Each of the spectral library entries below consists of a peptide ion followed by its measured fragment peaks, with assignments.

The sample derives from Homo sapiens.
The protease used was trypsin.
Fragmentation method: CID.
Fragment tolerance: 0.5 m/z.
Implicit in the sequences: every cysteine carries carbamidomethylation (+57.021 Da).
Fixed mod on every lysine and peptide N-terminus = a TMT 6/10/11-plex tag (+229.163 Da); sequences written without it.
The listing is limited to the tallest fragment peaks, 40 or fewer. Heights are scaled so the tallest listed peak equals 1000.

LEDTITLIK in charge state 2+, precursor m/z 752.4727
376.5 [645] (y(1)),
472.4 [206] (b(2)),
489.3 [315] (y(2)),
490.3 [152],
572.2 [150],
587.3 [1000] (b(3)),
588.2 [160] (b(3)+i),
602.2 [255],
641.9 [141],
650.9 [192],
682.4 [176],
685.9 [146],
687.0 [216],
688.3 [341] (b(4)),
703.6 [625] (y(4)),
708.0 [118],
722.9 [190],
730.5 [385],
732.3 [134],
734.5 [141],
735.4 [166],
736.4 [133],
743.7 [792] (precursor-18^2),
801.4 [229] (b(5)),
816.5 [194] (y(5)),
817.5 [127] (y(5)+i),
884.4 [129] (b(6)-18),
902.3 [136] (b(6)),
917.7 [785] (y(6)),
918.7 [236] (y(6)+i),
1015.8 [338] (b(7)),
1032.7 [234] (y(7)),
1128.7 [309] (b(8)),
1129.8 [152] (b(8)+i),
1161.8 [198] (y(8)),
1345.9 [146],
1346.9 [225],
1347.8 [151],
1348.8 [207],
1349.8 [224]
Confidence: 0.99

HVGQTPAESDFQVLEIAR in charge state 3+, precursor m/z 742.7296
359.3 [95] (y(3)),
367.4 [142],
376.7 [90] (b(5)^2),
461.1 [210] (b(7)^2),
488.3 [335] (y(4)),
489.3 [90] (y(4)+i),
494.8 [1000],
525.4 [291] (b(8)^2),
545.5 [108],
559.8 [140] (b(9)-18^2),
568.9 [176] (b(9)^2),
570.1 [179],
601.3 [456] (y(5)),
613.2 [105],
620.3 [496],
621.0 [188],
626.3 [609] (b(10)^2),
651.2 [93] (b(4)),
699.7 [119] (b(11)^2),
700.3 [359] (y(6)),
704.7 [108],
728.9 [180] (y(13)-18^2),
730.9 [192],
734.9 [169],
752.2 [176] (b(5)),
753.3 [93] (b(5)+i),
763.8 [376] (b(12)^2),
804.9 [125],
813.5 [799] (b(13)^2),
828.4 [262] (y(7)),
870.2 [462] (b(14)^2),
934.5 [224] (b(15)^2),
975.5 [203] (y(8)),
988.3 [442],
991.1 [250] (b(16)^2),
1026.9 [119] (b(17)^2),
1090.6 [119] (y(9)),
1177.7 [180] (y(10)),
1221.9 [133],
1474.9 [91] (y(13))
Confidence: 0.99

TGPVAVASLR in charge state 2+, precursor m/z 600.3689
175.0 [74] (y(1)),
230.1 [144],
331.2 [205] (b(1)),
376.3 [77],
377.7 [162],
388.2 [122] (b(2)),
429.2 [90] (y(4)-17),
477.2 [65],
486.4 [70],
487.2 [60],
492.2 [67],
556.5 [68] (a(4)),
569.4 [61],
578.5 [408],
579.6 [155],
582.2 [72],
583.0 [78],
584.3 [155] (b(4)),
585.4 [148],
591.5 [1000] (precursor-18^2),
594.1 [87],
655.3 [413] (b(5)),
656.4 [84] (b(5)+i),
754.3 [255] (b(6)),
812.4 [265] (y(8)),
813.5 [63] (y(8)+i),
825.6 [271] (b(7)),
869.4 [446] (y(9)),
870.4 [134] (y(9)+i),
894.5 [97] (b(8)-18),
912.8 [187],
970.5 [200],
1007.6 [103] (b(9)-18),
1025.6 [126] (b(9)),
1026.6 [69] (b(9)+i),
1041.6 [158],
1042.5 [261],
1043.6 [228],
1044.6 [185],
1045.9 [291]
Confidence: 0.99

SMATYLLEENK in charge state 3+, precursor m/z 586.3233
313.3 [79],
374.8 [91] (y(4)^2),
376.1 [448] (y(1)),
377.2 [62] (y(1)+i),
422.8 [106],
431.2 [102] (y(5)^2),
449.1 [495] (b(6)^2),
473.2 [119],
489.4 [80],
490.3 [540] (y(2)),
491.3 [151],
496.0 [120],
505.6 [1000] (b(7)^2),
537.9 [180],
548.3 [97],
565.5 [129],
568.5 [63],
570.1 [995] (b(8)^2),
575.0 [213],
577.5 [409],
580.3 [155] (precursor-18^3),
581.0 [113],
597.9 [101],
602.3 [143] (b(4)-18 or y(3)-17),
603.5 [97],
619.2 [228] (y(3)),
620.3 [192],
634.4 [339] (b(9)^2),
635.1 [157],
642.7 [103],
691.9 [126],
731.2 [112],
748.4 [224] (y(4)),
749.4 [104] (y(4)+i),
783.3 [117] (b(5)),
784.2 [133],
896.5 [333] (b(6)),
897.4 [155] (b(6)+i),
1009.6 [157] (b(7)),
1010.4 [93] (b(7)+i)
Confidence: 0.99

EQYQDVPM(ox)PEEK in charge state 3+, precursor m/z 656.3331
245.2 [57],
366.4 [106] (y(4)^2),
376.2 [22] (y(1)),
447.4 [52] (b(5)^2),
483.1 [20],
487.4 [11],
488.6 [1000] (y(6)^2),
496.9 [55] (b(6)^2),
505.3 [23] (y(2)),
537.8 [25] (y(7)^2),
545.6 [23] (b(7)^2),
595.7 [12],
600.2 [13],
635.4 [50],
731.3 [132] (y(4)),
732.3 [78] (y(4)+i),
778.8 [17],
893.3 [42] (b(5)),
894.3 [21] (b(5)+i),
975.5 [68] (y(6)),
976.6 [52] (y(6)+i),
992.5 [347] (b(6)),
993.7 [292],
1236.6 [28] (b(8)),
1237.6 [21] (b(8)+i)
Confidence: 0.99

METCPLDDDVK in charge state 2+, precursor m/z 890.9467
361.1 [95] (b(1)),
376.3 [284] (y(1)),
475.4 [1000] (y(2)),
476.4 [104] (y(2)+i),
490.3 [291] (b(2)),
590.3 [538] (y(3)),
591.3 [204],
705.3 [630] (y(4)),
723.2 [139],
751.3 [428] (b(4)),
752.4 [101] (b(4)+i),
812.4 [95],
813.5 [69],
820.4 [108] (y(5)),
845.6 [68],
868.9 [135],
872.9 [93],
881.7 [136],
882.5 [212],
961.4 [82] (b(6)),
1030.8 [681] (y(7)),
1076.6 [628] (b(7)),
1077.7 [154] (b(7)+i),
1173.6 [75],
1190.6 [123] (y(8)),
1191.6 [613] (b(8)),
1192.8 [161] (b(8)+i),
1291.7 [250] (y(9)),
1292.7 [93] (y(9)+i),
1306.6 [829] (b(9)),
1307.6 [394] (b(9)+i),
1405.7 [172] (b(10)),
1406.8 [79] (b(10)+i),
1420.8 [64] (y(10)),
1551.9 [112],
1622.9 [86],
1624.0 [236],
1624.9 [130],
1626.0 [190],
1627.0 [195]
Confidence: 0.99